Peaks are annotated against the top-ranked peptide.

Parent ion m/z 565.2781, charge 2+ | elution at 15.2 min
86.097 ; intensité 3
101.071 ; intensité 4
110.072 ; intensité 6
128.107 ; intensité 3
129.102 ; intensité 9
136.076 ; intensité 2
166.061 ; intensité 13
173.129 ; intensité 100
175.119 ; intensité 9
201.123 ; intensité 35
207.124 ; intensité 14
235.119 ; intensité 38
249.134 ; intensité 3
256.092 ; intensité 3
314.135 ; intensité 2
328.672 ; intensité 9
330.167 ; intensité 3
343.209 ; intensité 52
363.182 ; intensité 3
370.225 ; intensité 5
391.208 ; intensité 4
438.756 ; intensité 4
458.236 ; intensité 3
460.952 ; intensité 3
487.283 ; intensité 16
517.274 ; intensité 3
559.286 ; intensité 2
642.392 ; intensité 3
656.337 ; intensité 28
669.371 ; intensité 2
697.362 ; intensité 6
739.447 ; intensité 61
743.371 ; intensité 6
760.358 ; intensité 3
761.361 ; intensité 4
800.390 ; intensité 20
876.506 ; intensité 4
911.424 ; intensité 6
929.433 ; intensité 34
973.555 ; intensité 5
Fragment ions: y1+ (175.12) | y3+ (343.21) | y4+ (458.24) | y5+ (559.29) | y6+ (656.34) | y6++ (328.67) | y7+ (743.37) | y8+ (800.39) | y9+ (929.43) | b2+ (201.12) | b3+ (330.17) | y7-H2O++ (363.18) | y9-H2O+ (911.42) | a2+ (173.13) | int PTD (314.14)
Interpretation: TVEGSPTDPAR, probability 99%
PTMs: none | Molecular formula: C46H76N14O19 | Monoisotopic mass: 1128.5411 Da | Precursor error: +0.5 ppm | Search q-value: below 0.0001 | Precursor neutral mass: 1128.542 Da
Further peaks fit a co-eluting peptide: GVPHPPRKEL [z=2] - b4+ (391.21) | y5+ (642.39) | y6+ (739.45) | y7+ (876.51) | y8+ (973.56)

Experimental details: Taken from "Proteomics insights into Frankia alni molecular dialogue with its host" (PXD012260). Taxon: Frankia alni ACN14a. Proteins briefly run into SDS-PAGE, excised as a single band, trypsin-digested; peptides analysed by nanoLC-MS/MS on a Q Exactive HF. The sample: strain: ACN14a. Digested with trypsin.